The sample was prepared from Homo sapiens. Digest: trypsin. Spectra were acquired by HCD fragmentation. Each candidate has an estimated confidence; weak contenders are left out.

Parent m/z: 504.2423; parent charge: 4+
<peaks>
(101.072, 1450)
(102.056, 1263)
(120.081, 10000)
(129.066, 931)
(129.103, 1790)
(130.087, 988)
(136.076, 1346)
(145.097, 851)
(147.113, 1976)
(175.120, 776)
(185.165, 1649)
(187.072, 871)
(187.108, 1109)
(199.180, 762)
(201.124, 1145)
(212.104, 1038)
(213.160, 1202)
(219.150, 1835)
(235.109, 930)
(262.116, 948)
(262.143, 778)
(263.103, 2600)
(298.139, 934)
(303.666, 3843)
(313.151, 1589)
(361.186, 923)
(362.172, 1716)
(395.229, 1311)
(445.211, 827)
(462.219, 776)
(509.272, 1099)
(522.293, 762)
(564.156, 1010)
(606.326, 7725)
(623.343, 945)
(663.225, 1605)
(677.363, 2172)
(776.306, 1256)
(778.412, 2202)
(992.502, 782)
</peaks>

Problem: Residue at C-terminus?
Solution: Lysine, symbol K.

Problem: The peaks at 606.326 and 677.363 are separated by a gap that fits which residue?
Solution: Gap: 71.037 | Match: alanine (A) | Residue mass: 71.037

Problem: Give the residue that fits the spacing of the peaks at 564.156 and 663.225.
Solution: The gap is 99.069, which matches valine (V), residue mass 99.068.

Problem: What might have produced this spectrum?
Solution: GADC(cam)C(cam)VLVFDVTAPNTFK - near certain, 99%

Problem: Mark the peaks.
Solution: 120.08 (imm(F)), 606.33 (y5), 303.67 (y5^2), 263.10 (FD internal), 778.41 (y7), 677.36 (y6), 147.11 (y1), 129.10 (y1-H2O), 362.17 (VFD internal), 185.17 (VL-CO internal), 663.23 (b6), 313.15 (PNT internal), 101.07 (a2), 395.23 (y3), 776.31 (b7), 213.16 (VL internal), 201.12 (VT internal), 509.27 (y4), 212.10 (PN internal), 564.16 (b5), 130.09 (y1-NH3), 129.07 (b2), 235.11 (FD-CO internal), 187.07 (AD internal), 992.50 (y9)

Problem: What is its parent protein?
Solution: Ras-related protein Rab-7a (RAB7A, P51149), residues 80 to 97.

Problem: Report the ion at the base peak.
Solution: m/z: 120.081 | Ion: imm(F) | Description: the immonium ion of phenylalanine

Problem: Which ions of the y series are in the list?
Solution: y1, y3, y4, y5, y6, y7 and y9.